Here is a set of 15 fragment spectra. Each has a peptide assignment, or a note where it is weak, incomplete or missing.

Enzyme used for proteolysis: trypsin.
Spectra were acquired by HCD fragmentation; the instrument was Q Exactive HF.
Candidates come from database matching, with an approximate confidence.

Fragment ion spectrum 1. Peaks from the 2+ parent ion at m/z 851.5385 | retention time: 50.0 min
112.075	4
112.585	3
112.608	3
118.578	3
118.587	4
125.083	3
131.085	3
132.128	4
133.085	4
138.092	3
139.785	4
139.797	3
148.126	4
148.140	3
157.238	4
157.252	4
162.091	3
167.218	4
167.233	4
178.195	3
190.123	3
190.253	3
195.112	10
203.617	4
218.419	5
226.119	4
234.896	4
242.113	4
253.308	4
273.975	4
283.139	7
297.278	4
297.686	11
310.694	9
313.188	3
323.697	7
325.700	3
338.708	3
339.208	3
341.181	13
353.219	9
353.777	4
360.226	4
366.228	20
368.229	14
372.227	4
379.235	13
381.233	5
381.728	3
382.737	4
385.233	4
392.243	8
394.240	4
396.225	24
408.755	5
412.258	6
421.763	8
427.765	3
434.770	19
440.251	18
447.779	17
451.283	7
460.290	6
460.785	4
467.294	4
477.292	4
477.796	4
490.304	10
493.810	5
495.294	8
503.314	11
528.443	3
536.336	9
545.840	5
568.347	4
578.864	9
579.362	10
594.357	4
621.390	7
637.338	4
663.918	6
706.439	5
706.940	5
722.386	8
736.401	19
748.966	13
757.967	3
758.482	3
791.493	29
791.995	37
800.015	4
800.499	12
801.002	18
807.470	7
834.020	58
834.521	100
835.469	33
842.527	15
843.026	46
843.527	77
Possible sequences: no reliable match

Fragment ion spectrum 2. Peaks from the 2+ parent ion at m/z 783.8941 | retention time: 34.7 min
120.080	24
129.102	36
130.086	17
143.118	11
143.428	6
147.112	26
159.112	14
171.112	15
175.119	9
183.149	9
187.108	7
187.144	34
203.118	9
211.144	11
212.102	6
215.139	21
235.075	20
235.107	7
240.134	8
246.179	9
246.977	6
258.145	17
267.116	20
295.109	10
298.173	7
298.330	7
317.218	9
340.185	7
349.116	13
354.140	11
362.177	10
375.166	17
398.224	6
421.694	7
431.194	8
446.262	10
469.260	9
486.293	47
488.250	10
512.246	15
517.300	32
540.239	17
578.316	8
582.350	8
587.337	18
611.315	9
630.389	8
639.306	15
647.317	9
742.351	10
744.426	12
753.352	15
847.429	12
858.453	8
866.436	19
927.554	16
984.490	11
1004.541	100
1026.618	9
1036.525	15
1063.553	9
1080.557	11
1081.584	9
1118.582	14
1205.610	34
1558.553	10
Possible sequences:
#1 TLM(ox)SNPYNIAEAVK: very strong, 99%
Error: -1.5 ppm
Peak labels:
y1-H2O	129.102
y1-NH3	130.086
y1	147.112
a2	187.144
b2	215.139
y2	246.179
b3-CH4SO	298.173
y3	317.218
internal-M(ox)SN	349.116
b3	362.177
internal-NPY	375.166
b4-H2O	431.194
y4	446.262
internal-PYNI	488.250
y5	517.300
y6	630.389
y7	744.426
y9	1004.541
y10	1118.582
y11	1205.610

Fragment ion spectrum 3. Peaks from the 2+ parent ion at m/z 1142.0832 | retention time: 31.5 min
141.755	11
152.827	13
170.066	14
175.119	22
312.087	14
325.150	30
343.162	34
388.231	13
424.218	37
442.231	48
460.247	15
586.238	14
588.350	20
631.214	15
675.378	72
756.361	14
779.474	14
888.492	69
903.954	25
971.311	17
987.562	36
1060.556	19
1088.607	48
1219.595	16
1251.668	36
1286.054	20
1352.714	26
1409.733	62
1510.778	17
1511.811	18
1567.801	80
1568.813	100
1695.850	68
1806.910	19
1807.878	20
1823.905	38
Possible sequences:
#1 TGTTVQQGTGTYTVNVSSLNVR: very strong, 99%
Error: +0.7 ppm
Peak labels:
y1	175.119
b4-H2O	343.162
y3	388.231
b5-H2O	442.231
b5	460.247
y5	588.350
y6	675.378
b8-NH3	756.361
y8	888.492
y17-NH3^2+	903.954
y9	987.562
y10	1088.607
y11	1251.668
y12	1352.714
y13	1409.733
y14	1510.778
y15	1567.801
y15 M+1	1568.813
b17	1695.850
y17-NH3	1806.910
y17	1823.905

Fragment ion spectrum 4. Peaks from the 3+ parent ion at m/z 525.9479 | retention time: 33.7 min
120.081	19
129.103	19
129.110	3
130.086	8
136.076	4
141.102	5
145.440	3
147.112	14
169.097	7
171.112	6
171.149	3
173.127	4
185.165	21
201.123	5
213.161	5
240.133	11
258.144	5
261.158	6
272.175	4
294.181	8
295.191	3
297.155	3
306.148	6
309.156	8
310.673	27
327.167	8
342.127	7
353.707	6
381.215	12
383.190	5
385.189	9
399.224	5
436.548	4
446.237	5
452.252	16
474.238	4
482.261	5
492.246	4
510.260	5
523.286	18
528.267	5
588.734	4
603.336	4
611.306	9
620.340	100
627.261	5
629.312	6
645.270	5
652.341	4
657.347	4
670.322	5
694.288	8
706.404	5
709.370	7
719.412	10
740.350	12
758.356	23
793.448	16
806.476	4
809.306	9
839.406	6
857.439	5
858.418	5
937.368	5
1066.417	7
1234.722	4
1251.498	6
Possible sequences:
#1 LGVEETEVVPAASFK: very strong, 99%
Error: +1.7 ppm
Peak labels:
immonium F	120.081
y1-H2O	129.103
y1-NH3	130.086
internal-PA-CO	141.102
y1	147.112
internal-PA	169.097
b2	171.112
internal-PAA	240.133
y2	294.181
y6^2+	310.673
internal-PAAS	327.167
y3	381.215
b4	399.224
y4	452.252
internal-PAASF	474.238
b5-H2O	510.260
y5	523.286
b5	528.267
b6-H2O	611.306
y6	620.340
b6	629.312
y7	719.412
b7-H2O	740.350
b7	758.356
b8-H2O	839.406

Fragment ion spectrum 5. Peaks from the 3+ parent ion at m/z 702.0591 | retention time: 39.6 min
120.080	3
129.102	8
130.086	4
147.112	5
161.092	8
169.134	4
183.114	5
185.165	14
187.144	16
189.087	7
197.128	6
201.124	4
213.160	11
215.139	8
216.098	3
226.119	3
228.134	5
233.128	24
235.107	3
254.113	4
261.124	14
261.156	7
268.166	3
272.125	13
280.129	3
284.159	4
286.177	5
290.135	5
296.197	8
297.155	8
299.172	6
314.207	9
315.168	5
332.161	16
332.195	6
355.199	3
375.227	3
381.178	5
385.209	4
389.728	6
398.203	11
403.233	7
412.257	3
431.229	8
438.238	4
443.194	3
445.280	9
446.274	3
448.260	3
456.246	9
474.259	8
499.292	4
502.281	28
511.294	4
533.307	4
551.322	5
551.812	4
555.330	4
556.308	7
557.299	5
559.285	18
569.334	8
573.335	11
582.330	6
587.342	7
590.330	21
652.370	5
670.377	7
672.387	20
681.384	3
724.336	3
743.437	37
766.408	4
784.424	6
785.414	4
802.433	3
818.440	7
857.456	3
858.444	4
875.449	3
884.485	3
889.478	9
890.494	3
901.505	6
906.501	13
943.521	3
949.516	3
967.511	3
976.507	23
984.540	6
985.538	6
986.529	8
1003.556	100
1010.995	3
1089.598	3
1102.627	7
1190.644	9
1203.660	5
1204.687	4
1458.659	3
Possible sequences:
#1 TSTLALTNVTVPYAVQIANK: very strong, 99%
Error: -1.0 ppm
Peak labels:
y1-H2O	129.102
y1-NH3	130.086
y1	147.112
a2	161.092
internal-VP-CO	169.134
internal-VT-H2O	183.114
internal-TL-CO	187.144
b2	189.087
internal-VP	197.128
internal-VT	201.124
internal-TL	215.139
internal-TN	216.098
internal-VQ	228.134
internal-PY-CO	233.128
internal-YA	235.107
internal-PY	261.124
y2	261.156
internal-TLA-H2O	268.166
b3-H2O	272.125
internal-TLA	286.177
b3	290.135
internal-AVQ	299.172
y3-NH3	315.168
internal-PYA	332.161
y3	332.195
b4-H2O	385.209
internal-AVQI	412.257
internal-VPYA	431.229
y4	445.280
b5-H2O	456.246
b5	474.259
y9^2+	502.281
y10^2+	551.812
y5-NH3	556.308
internal-PYAVQ	559.285
b6-H2O	569.334
y5	573.335
b6	587.342
b7-H2O	670.377
y7	743.437
b8-H2O	784.424
b8-NH3	785.414
b8	802.433
b9-NH3	884.485
y8-NH3	889.478
b9	901.505
y8	906.501
b10-H2O	984.540
b10-NH3	985.538
y9-NH3	986.529
y9	1003.556
y10	1102.627
y11	1203.660

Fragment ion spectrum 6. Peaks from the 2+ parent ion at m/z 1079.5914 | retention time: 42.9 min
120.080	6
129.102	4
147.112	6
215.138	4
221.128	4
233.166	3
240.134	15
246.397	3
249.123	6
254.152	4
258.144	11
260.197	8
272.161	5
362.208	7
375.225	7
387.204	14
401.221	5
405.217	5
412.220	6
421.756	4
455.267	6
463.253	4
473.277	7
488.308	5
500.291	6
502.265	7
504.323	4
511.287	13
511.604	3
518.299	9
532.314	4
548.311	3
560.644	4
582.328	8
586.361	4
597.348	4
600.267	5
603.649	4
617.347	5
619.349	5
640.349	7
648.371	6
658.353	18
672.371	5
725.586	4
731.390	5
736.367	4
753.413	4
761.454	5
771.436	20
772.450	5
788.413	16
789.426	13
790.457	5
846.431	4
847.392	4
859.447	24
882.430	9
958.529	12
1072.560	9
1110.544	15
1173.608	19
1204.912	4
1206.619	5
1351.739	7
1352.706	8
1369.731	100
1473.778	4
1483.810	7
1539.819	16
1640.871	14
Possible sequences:
#1 GVTFLTGLPVTNVAGNEIDLK: very strong, 99%
Error: +0.1 ppm
Peak labels:
immonium F	120.080
a2	129.102
y1	147.112
internal-LT	215.138
internal-TF-CO	221.128
b3-H2O	240.134
internal-TF	249.123
internal-LTG-H2O	254.152
b3	258.144
y2	260.197
internal-LTG	272.161
internal-TFL	362.208
y3	375.225
b4-H2O	387.204
b4	405.217
internal-PVTN	412.220
internal-TFLT	463.253
y4	488.308
b5-H2O	500.291
internal-PVTNV	511.287
b5	518.299
y5	617.347
b6	619.349
b7-H2O	658.353
y6	731.390
b8-H2O	771.436
y7	788.413
y8	859.447
y9	958.529
y10	1072.560
y11	1173.608
y13-H2O	1351.739
y13-NH3	1352.706
y13	1369.731
y15	1539.819
y16	1640.871

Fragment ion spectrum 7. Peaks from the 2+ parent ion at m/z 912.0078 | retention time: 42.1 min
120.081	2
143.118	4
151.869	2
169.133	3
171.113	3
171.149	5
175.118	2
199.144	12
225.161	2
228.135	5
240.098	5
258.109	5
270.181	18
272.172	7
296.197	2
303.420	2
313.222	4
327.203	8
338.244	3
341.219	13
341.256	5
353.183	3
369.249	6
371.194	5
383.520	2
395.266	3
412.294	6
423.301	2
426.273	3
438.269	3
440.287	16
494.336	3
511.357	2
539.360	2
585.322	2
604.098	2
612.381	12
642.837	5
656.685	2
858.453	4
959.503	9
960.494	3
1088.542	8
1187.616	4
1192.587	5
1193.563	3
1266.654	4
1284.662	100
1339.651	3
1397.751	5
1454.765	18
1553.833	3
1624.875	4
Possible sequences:
#1 VVAVGLPVETMDLNIPR: very strong, 99%
Error: -0.7 ppm
Peak labels:
internal-VA-CO	143.118
internal-VA	171.113
a2	171.149
y1	175.118
b2	199.144
internal-LN	228.135
b3	270.181
y2	272.172
internal-VAVG	327.203
internal-LNI	341.219
a4	341.256
b4	369.249
b5	426.273
internal-LNIP	438.269
a6	511.357
b6	539.360
y5	612.381
y11^2+	642.837
y7	858.453
y8	959.503
y9	1088.542
y10	1187.616
y11-H2O	1266.654
y11	1284.662
y12	1397.751
y13	1454.765
y14	1553.833
y15	1624.875

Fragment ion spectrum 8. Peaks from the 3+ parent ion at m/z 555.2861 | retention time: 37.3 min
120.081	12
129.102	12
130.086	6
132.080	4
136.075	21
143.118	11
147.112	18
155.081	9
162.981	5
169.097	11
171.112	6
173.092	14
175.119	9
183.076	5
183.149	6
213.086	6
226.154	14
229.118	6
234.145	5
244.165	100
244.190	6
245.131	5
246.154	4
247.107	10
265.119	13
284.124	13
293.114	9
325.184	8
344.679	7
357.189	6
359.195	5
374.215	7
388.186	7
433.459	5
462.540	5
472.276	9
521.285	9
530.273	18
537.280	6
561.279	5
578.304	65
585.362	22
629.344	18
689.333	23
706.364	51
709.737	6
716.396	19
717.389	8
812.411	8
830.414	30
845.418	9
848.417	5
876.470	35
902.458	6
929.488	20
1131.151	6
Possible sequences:
#1 EYIDPAVGLQGFQAR: very strong, 99%
Error: -0.1 ppm
Peak labels:
immonium F	120.081
immonium Y	136.075
y1	175.119
y2	246.154
a2	265.119
internal-DPA	284.124
b2	293.114
y3-NH3	357.189
y3	374.215
b3-H2O	388.186
y4	521.285
y5-NH3	561.279
y5	578.304
y6-NH3	689.333
y6	706.364
b8	845.418
y8	876.470

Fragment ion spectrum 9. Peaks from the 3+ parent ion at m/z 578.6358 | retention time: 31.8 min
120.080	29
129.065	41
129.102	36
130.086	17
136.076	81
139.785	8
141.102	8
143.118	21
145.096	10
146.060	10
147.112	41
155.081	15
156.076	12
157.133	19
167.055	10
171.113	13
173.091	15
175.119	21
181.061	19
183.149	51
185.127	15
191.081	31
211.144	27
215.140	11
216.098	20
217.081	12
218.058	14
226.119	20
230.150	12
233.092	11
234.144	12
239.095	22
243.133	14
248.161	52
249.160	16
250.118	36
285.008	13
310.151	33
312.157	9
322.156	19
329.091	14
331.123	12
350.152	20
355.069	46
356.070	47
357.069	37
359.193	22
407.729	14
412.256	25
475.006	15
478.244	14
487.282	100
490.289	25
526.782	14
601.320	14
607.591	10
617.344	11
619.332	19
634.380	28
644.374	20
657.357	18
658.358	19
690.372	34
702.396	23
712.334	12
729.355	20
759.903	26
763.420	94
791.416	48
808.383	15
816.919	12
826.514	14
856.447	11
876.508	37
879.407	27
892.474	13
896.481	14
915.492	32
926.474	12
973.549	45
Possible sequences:
#1 TNDIRELTTAEIETK: very strong, 99%
Error: +0.7 ppm
Peak labels:
y1-H2O	129.102
y1-NH3	130.086
y1	147.112
b2	216.098
y2-H2O	230.150
y2	248.161
b3	331.123
y3-H2O	359.193
y4	490.289
y5-H2O	601.320
y5	619.332
y6	690.372
y12^2+	702.396
b6-NH3	712.334
b6	729.355
y13^2+	759.903
y7	791.416
y14^2+	816.919
y8	892.474
b8-NH3	926.474

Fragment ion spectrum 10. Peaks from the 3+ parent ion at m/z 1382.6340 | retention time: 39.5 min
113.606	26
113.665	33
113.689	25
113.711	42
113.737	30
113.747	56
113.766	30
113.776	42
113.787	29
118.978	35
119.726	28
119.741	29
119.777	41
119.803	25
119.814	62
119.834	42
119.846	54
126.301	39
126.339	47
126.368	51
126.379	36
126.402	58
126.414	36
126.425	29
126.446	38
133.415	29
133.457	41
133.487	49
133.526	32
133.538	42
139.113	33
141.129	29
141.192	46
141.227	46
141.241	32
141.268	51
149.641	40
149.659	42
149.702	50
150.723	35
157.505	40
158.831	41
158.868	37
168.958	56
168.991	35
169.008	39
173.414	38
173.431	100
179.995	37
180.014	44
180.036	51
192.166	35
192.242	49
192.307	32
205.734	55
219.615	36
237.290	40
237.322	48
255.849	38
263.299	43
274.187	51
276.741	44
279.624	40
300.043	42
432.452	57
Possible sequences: no peptide assigned

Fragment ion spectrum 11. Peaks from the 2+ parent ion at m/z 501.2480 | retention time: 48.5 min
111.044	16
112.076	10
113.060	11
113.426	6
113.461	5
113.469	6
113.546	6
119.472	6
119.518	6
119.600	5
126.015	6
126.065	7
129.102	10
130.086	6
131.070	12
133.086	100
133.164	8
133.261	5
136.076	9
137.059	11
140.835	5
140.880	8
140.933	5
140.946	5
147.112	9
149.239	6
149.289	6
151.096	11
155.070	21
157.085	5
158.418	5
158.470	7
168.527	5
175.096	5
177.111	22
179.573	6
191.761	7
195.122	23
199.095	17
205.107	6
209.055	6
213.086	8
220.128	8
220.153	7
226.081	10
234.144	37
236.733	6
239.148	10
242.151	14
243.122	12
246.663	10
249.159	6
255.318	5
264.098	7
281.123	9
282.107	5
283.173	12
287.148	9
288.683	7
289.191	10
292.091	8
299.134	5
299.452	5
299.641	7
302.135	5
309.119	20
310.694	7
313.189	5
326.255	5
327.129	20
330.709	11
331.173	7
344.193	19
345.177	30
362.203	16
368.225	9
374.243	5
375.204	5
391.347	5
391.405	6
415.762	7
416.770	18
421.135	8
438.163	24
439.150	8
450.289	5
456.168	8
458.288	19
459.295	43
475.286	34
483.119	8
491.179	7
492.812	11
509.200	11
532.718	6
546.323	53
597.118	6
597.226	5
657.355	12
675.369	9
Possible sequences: unassigned

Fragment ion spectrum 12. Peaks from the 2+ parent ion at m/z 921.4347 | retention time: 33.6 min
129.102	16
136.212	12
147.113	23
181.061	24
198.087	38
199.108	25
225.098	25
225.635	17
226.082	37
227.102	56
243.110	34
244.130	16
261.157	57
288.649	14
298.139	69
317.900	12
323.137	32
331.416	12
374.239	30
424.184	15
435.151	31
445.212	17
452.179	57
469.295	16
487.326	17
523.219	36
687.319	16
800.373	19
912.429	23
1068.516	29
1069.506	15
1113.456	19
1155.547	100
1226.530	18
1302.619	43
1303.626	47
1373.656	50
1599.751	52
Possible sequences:
#1 QNPEAFSSSYEDIINK: very strong, 99%
Error: +3.8 ppm
Peak labels:
y1-H2O	129.102
y1	147.113
internal-PE-CO	199.108
b2-H2O	225.098
b2-NH3	226.082
internal-PE	227.102
b2	243.110
y2-NH3	244.130
y2	261.157
internal-PEA	298.139
b3-NH3	323.137
y3	374.239
b4-NH3	452.179
y4	487.326
b5-NH3	523.219
b6	687.319
y14^2+	800.373
parent-H2O^2+	912.429
y9	1068.516
y10	1155.547
y11	1302.619
y11 M+1	1303.626
y12	1373.656
y14	1599.751

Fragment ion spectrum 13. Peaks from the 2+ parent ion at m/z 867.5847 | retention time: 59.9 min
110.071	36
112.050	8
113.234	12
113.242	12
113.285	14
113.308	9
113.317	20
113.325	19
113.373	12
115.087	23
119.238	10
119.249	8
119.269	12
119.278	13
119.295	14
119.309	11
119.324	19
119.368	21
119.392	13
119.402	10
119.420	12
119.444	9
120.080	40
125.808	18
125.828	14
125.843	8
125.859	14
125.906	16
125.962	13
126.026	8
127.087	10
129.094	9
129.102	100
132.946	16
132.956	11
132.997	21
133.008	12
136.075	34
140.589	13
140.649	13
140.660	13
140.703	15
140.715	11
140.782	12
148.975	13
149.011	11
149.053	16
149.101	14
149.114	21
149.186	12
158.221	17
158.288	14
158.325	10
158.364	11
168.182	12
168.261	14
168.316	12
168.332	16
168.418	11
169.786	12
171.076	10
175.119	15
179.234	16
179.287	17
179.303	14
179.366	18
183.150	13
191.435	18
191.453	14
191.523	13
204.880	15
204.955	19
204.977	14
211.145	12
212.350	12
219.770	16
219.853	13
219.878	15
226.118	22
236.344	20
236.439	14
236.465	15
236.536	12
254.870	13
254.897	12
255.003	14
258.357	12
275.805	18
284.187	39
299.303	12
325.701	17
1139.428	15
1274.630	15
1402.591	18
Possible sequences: none found

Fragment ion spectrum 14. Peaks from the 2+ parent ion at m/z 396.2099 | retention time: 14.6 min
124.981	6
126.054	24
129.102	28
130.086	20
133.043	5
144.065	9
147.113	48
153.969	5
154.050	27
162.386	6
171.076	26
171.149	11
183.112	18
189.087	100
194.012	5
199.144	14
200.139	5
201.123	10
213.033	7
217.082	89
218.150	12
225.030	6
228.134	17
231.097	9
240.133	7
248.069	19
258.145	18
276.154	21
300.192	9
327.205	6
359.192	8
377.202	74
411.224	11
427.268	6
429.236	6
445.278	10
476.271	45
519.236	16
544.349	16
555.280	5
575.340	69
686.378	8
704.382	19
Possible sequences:
#1 DTVLSEK: strong, 85%
#2 SC(cam)VQVAK: very weak, 10%
Error: -2.5 ppm
Peak labels, taking the likeliest candidate:
y1-H2O	129.102
y1-NH3	130.086
y1	147.113
internal-TV-H2O	183.112
a2	189.087
internal-TV	201.123
b2	217.082
y2-H2O	258.145
y2	276.154
internal-VLS	300.192
b4-H2O	411.224
b4	429.236
y4	476.271
y5	575.340

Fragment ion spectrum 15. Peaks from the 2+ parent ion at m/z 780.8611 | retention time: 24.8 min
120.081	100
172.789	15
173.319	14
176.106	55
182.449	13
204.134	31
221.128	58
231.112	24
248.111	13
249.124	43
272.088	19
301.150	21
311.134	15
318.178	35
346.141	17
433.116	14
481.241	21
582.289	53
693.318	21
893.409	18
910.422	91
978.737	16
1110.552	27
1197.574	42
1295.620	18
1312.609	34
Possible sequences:
#1 FTDSSIEAQTYNGK: very strong, 99%
Error: -1.7 ppm
Peak labels:
immonium F	120.081
y2	204.134
a2	221.128
b2-H2O	231.112
b2	249.124
y3-NH3	301.150
y3	318.178
b3-H2O	346.141
y4	481.241
y5	582.289
y6-NH3	693.318
y8-NH3	893.409
y8	910.422
y10	1110.552
y11	1197.574
y12	1312.609